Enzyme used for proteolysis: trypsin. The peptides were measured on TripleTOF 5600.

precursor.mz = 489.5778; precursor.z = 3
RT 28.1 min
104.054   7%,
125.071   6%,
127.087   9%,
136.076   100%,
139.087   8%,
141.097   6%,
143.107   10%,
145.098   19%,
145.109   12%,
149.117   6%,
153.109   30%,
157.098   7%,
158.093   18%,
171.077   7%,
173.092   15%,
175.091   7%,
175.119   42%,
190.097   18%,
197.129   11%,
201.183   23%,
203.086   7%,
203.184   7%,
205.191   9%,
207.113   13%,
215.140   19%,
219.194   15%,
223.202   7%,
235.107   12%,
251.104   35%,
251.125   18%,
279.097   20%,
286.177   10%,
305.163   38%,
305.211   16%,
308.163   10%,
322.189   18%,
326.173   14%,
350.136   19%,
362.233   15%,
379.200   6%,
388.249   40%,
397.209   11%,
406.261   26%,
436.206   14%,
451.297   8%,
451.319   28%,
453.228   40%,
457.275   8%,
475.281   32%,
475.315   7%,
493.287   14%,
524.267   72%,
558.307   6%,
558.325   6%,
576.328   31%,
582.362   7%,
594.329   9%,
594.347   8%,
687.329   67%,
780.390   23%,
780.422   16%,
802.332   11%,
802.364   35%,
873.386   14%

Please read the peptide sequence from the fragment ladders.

Precursor (3+) at m/z 489.5778: neutral mass 1465.712 Da.

Stepping through the y ions from the C-terminus, beginning from water plus a proton (19.018):
y1 175.119: +156.101 = R
y2 322.189: +147.070 = F
y3 453.228: +131.039 = M
y4 524.267: +71.039 = A
y5 687.329: +163.062 = Y
y6 802.364: +115.035 = D
y7 873.386: +71.022 = A
Gap from the last y ion to MH+: 593.33 = an unresolved gap

Start at 1.007 (a proton) and follow the b series from the N-terminus:
b1 406.261: +405.254 = T with the terminal +304.21
b2 493.287: +87.026 = S
b3 594.347: +101.060 = T

Answer: the peptide is [+304.2054]-TSTADYAMFR, with calculated mass 1465.718 Da.

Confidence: firm
Labelled peaks: y1 = 175.119 | y2 = 322.189 | y3 = 453.228 | y4 = 524.267 | y5 = 687.329 | y6 = 802.364 | y7 = 873.386 | b1 = 406.261 | b2 = 493.287 | b3 = 594.347 | b5 = 780.390 | y1-NH3 = 158.093 | y2-NH3 = 305.163 | y3-NH3 = 436.206 | b2-H2O = 475.281 | b3-H2O = 576.328 | TA-CO internal = 145.098 | TA internal = 173.092 | AM-CO internal = 175.091 | AM internal = 203.086 | YA-CO internal = 207.113 | YA internal = 235.107 | DY-CO internal = 251.104 | DY internal = 279.097 | ADY internal = 350.136 | immonium M = 104.054 | immonium Y = 136.076 | tag ion = 305.211